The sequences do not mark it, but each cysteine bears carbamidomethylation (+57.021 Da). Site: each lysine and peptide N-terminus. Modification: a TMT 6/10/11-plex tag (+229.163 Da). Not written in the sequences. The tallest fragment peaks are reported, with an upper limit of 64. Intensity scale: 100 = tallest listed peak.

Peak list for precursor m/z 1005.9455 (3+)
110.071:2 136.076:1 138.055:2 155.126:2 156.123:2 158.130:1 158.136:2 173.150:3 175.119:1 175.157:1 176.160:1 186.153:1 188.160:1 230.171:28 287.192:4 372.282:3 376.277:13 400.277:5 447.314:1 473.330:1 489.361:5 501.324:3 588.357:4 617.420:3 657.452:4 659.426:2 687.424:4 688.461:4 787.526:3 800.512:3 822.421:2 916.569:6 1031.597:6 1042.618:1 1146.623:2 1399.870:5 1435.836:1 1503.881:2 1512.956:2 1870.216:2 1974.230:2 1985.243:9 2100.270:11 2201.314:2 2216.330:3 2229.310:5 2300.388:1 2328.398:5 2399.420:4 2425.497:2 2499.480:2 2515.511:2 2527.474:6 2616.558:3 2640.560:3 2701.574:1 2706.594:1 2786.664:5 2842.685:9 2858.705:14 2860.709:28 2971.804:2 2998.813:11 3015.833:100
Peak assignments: 376.277: y1, 489.361: y2, 617.420: y3, 688.461: y4, 787.526: y5, 916.569: y6, 1031.597: y7, 1146.623: y8, 1503.881: y9, 1974.230: y11, 2216.330: y13, 2515.511: y16, 2616.558: y17, 287.192: b1, 400.277: b2, 501.324: b3, 588.357: b4, 687.424: b5, 800.512: b6, 1042.618: b8, 1399.870: b9, 1512.956: b10, 1870.216: b11, 1985.243: b12, 2100.270: b13, 2229.310: b14, 2328.398: b15, 2399.420: b16, 2527.474: b17, 2640.560: b18, 372.282: a2, 473.330: a3, 659.426: a5, 2201.314: a14, 2300.388: a15, 2499.480: a17, 3015.833: parent, 230.171: cleaved tag
Suggested sequence: GLTSVINQKLKDDEVAQLK (confidence 0.99)
Modified residues: only the fixed ones; Elemental formula: C123[13C]16H239N29[15N]4O39; From protein: L-lactate dehydrogenase B chain (LDHB, P07195); Organism: Homo sapiens; Stretches of unproven order: N7-Q8

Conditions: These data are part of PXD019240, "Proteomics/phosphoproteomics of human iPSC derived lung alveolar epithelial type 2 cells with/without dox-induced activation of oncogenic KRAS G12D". Organism(s): Homo sapiens. The sample: strain: iPSC line with NKX2-1 GFP and SFTPC tdTomato reporters; material: iPSC-derived alveolar epithelial type 2 cells; genotype: doxycycline-inducible KRAS G12D in AAVS1; extract: whole proteome; tmt mix: doxycycline vs vehicle. The proteins had been digested by trypsin. MS/MS acquired on Q Exactive HF-X. Fragment m/z values are singly charged equivalents where a charge could be assigned, and as recorded otherwise.